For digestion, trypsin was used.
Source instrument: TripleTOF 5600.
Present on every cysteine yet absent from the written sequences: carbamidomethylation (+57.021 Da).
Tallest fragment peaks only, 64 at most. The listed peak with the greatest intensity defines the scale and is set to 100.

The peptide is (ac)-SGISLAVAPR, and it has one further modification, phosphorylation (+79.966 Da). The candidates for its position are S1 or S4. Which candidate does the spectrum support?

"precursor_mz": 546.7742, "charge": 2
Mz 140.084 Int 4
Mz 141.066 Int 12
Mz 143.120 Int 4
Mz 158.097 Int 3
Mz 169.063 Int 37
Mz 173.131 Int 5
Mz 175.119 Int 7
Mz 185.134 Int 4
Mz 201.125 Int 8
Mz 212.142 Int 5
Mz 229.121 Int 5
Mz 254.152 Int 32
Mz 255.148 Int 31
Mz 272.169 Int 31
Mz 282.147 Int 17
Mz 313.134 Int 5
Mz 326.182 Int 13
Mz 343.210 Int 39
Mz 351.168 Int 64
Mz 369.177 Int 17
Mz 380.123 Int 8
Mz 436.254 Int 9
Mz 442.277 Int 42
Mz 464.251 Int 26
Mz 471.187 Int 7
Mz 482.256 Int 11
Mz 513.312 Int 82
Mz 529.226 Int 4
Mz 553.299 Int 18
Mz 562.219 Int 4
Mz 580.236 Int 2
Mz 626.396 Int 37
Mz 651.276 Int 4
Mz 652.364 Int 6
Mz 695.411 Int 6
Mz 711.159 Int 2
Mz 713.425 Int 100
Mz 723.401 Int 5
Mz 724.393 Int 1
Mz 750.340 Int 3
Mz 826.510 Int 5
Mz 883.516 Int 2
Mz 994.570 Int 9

The site is S1, that is, (ac)-S(ph)GISLAVAPR. The modification must be on S1, not on S4, to fit b3+ at 380.123, y7+ at 713.425 and y8+ at 826.510.

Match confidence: near certain, 99%
Ions assigned: 175.119: y1+ +R; 272.169: y2+ +P; 343.210: y3+ +A; 442.277: y4+ +V; 513.312: y5+ +A; 626.396: y6+ +L; 713.425: y7+ +S; 826.510: y8+ +I; 380.123: b3+ +(ac)-S(ph)GI; 580.236: b5+ +SL; 651.276: b6+ +A; 750.340: b7+ +V; 255.148: y2-NH3+; 326.182: y3-NH3+; 695.411: y7-H2O+; 169.063: b2-H3PO4+; 282.147: b3-H3PO4+; 369.177: b4-H3PO4+; 482.256: b5-H3PO4+; 562.219: b5-H2O+; 553.299: b6-H3PO4+; 652.364: b7-H3PO4+; 723.401: b8-H3PO4+